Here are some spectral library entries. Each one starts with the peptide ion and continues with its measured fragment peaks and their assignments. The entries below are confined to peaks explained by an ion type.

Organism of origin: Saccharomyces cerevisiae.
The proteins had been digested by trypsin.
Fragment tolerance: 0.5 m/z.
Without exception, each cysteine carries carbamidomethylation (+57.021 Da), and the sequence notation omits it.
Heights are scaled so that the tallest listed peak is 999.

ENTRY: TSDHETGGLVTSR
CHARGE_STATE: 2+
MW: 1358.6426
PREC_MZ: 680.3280
peak(920.53, 348) y9 isotope
peak(919.53, 739) y9
peak(901.52, 69) y9-H2O
peak(870.45, 57) a9
peak(791.48, 496) y8 isotope
peak(790.48, 870) y8
peak(785.34, 81) b8
peak(728.32, 97) b7
peak(689.43, 211) y7
peak(671.36, 999) precursor-H2O^2+
peak(653.28, 55) b6-H2O
peak(632.41, 320) y6
peak(629.84, 392) y12^2+
peak(586.33, 569) y11^2+
peak(575.39, 131) y5
peak(571.26, 134) b5 isotope
peak(570.25, 654) b5
peak(552.24, 68) b5-H2O
peak(542.26, 200) a5
peak(528.82, 471) y10^2+
peak(462.31, 222) y4
peak(442.21, 115) b4 isotope
peak(441.21, 537) b4
peak(413.22, 378) a4
peak(364.23, 56) y3 isotope
peak(363.24, 200) y3
peak(286.14, 69) b3-H2O
$$$$
Match probability: 99%

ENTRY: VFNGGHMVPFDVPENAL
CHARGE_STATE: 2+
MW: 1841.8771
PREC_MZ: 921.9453
peak(1301.67, 38) b12 isotope
peak(1300.68, 89) b12
peak(1002.53, 20) y9 isotope
peak(1001.53, 48) y9
peak(856.44, 175) b16^2+
peak(843.40, 13) b8 isotope
peak(842.44, 265) b8
peak(743.36, 83) b7
peak(715.37, 28) a7
peak(643.38, 16) y6 isotope
peak(642.38, 52) y6
peak(613.33, 25) b6 isotope
peak(612.33, 60) b6
peak(544.32, 323) y5 isotope
peak(543.32, 999) y5
peak(526.29, 284) y5-NH3
peak(447.27, 38) a5
peak(361.23, 27) b3
peak(317.22, 23) y3
$$$$
Match probability: 99%